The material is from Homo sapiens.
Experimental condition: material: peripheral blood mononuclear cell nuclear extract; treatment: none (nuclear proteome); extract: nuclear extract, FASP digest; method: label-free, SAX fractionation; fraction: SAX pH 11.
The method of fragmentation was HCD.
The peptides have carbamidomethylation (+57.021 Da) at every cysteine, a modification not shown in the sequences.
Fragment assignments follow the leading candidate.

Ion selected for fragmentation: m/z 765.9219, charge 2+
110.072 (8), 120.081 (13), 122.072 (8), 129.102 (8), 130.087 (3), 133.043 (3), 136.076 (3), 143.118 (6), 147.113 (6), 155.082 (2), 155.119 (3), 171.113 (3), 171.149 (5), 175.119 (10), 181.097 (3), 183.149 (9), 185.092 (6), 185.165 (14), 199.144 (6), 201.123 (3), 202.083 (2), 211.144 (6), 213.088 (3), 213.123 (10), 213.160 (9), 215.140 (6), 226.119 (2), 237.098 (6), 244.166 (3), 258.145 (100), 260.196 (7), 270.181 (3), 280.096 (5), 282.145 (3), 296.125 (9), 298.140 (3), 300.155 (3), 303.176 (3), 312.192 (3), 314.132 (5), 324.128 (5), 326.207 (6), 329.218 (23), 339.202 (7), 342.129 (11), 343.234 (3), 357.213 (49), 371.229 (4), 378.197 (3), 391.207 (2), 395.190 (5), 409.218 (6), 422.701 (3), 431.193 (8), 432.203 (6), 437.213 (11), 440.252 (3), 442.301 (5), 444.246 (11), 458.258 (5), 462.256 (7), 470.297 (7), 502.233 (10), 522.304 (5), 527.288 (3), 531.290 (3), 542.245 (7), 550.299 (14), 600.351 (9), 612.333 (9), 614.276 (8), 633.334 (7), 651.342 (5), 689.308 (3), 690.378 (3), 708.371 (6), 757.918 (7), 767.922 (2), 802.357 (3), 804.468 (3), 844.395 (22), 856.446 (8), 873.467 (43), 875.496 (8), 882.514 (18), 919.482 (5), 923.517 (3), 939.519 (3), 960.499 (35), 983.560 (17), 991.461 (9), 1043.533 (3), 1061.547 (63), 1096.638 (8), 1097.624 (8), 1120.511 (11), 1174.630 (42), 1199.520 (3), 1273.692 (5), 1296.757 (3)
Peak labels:
ion	m/z
y1-H2O	129.10
y1-NH3	130.09
int. GL-CO	143.12
y1	147.11
int. GL	171.11
int. SP	185.09
int. LV-CO	185.17
int. LS	201.12
int. SN	202.08
int. LV	213.16
int. IT	215.14
b3	258.15
y2	260.20
int. GLV	270.18
a4	329.22
b4-H2O	339.20
b4	357.21
a5	442.30
y4-H2O	444.25
y4	462.26
b5	470.30
int. PSNLSD	614.28
y8-NH3	856.45
y8	873.47
y9	960.50
y10-H2O	1043.53
y10	1061.55
y11	1174.63
y12	1273.69
Rank 1: SGLVITSPSNLSDLK
Assignment confidence: 99%
PTMs: none
Chemical formula: C66H115N17O24
Calculated monoisotopic mass: 1529.8301 Da
Precursor mass error: -0.5 ppm
Matched intensity: 53%
Cleavages seen: 8 of 14
Protein's organism: Homo sapiens
Order taken from the database: S1-L3, P8-L11, S12-D13